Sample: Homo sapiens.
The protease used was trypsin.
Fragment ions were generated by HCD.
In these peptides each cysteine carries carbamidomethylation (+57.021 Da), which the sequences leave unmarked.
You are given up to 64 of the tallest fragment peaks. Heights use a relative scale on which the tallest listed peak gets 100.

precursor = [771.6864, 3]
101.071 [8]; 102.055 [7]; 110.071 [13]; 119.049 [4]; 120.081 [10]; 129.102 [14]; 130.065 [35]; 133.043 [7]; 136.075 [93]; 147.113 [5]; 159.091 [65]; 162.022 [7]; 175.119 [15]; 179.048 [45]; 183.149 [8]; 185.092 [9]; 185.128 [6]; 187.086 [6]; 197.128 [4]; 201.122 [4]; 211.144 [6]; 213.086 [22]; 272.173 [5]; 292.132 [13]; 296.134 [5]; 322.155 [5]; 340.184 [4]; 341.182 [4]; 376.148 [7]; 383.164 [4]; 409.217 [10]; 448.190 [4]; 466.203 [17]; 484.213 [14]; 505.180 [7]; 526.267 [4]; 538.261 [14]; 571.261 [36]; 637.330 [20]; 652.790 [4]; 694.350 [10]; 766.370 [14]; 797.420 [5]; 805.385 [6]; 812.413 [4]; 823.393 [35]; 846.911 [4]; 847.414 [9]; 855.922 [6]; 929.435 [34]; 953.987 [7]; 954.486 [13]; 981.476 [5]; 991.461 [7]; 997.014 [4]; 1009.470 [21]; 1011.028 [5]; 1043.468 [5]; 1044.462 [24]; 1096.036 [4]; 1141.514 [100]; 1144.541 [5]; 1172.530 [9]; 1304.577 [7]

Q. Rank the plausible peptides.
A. ASHSTPIEWYPDYEVEAYR 99%

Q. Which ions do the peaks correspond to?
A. 175.12 = y1; 409.22 = y3; 538.26 = y4; 637.33 = y5; 766.37 = y6; 929.44 = y7; 1044.46 = y8; 1141.51 = y9; 571.26 = y9++; 1304.58 = y10; 652.79 = y10++; 296.13 = b3; 383.16 = b4; 484.21 = b5; 694.35 = b7; 823.39 = b8; 1009.47 = b9; 1172.53 = b10; 466.20 = b5-H2O; 805.39 = b8-H2O; 991.46 = b9-H2O; 981.48 = a9; 1144.54 = a10; 183.15 = int PI-CO; 185.09 = int PD-CO; 211.14 = int PI; 213.09 = int PD; 340.18 = int PIE; 376.15 = int YPD; 526.27 = int PIEW; 102.06 = imm. E; 110.07 = imm. H; 136.08 = imm. Y; 159.09 = imm. W

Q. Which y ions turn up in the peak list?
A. y1, y3, y4, y5, y6, y7, y8, y9 and y10.

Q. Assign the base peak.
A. At m/z 1141.514: y9, corresponding to the last 9 residues (PDYEVEAYR), charge 1+.